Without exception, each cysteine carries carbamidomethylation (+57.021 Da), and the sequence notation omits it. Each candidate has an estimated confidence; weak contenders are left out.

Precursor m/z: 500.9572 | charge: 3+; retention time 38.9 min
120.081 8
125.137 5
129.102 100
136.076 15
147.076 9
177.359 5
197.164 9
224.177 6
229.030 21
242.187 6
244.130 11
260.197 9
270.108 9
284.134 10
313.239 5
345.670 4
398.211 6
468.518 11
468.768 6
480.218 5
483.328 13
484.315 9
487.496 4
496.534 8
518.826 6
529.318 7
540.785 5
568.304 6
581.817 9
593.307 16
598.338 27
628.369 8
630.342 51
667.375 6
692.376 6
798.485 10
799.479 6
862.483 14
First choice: KLPGDKGLVLM[+15.9949]SRA
Estimated probability: 99%
Lower-ranked matches: none
Monoisotopic mass: 1499.8494 Da
Precursor mass error: +0.3 ppm
Intensity explained: 28%
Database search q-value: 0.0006
Source protein: Calnexin (CANX, P27824)
Protein positions: 113-126
Species: Homo sapiens
Measured neutral mass: 1499.850 Da
Ions assigned: 480.218 = y4+, 593.307 = y5+, 692.376 = y6+, 862.483 = y8+, 581.817 = y11++, 630.342 = y12++, 242.187 = b2+, 798.485 = y8-CH4SO+, 224.177 = b2-H2O+, 270.108 = PGD internal

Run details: Organism of origin: Homo sapiens. Recorded for this sample: material: frontal cortex; clinical group: Alzheimer's disease. Cleaved with Lys-N. Peptides were fragmented with HCD and the spectra were recorded on Orbitrap Eclipse.